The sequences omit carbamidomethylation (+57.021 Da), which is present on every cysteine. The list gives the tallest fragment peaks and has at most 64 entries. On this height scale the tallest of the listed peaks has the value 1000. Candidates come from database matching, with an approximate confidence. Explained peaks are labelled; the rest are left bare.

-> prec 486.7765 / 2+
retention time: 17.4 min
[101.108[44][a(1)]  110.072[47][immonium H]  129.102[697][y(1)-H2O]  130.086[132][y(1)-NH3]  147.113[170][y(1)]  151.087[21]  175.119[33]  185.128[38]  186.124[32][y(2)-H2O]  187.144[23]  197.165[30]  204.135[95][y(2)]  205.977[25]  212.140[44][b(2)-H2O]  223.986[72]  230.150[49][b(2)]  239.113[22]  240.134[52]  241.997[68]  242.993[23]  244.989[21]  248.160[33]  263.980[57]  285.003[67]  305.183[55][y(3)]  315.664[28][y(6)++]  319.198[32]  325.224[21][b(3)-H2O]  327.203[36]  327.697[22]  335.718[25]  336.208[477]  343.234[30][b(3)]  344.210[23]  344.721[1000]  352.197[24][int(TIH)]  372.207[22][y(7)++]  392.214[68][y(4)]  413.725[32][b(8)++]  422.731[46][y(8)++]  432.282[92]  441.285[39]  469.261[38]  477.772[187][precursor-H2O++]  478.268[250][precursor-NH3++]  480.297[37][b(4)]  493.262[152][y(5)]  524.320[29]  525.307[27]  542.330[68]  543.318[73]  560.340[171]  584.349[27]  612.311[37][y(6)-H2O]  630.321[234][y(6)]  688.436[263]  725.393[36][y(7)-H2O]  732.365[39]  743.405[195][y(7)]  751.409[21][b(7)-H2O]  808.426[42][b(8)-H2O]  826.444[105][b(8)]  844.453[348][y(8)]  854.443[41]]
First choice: KTIHTSTGK
Chance of being right: 0.99
Modifications: none
Formula: C41H73N13O14
Precursor mass error: -1.6 ppm
Bonds covered: 8 of 8
From protein: Delta(14)-sterol reductase LBR (LBR, Q14739)
Protein's organism: Homo sapiens

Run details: Sample origin: Homo sapiens. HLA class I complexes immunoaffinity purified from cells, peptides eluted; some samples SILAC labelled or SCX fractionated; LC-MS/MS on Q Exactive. Sample conditions: strain: HCC1937; material: cells; extract: HLA class I bound peptides (immunoprecipitation); method: Q Exactive. How were the ions fragmented? By HCD.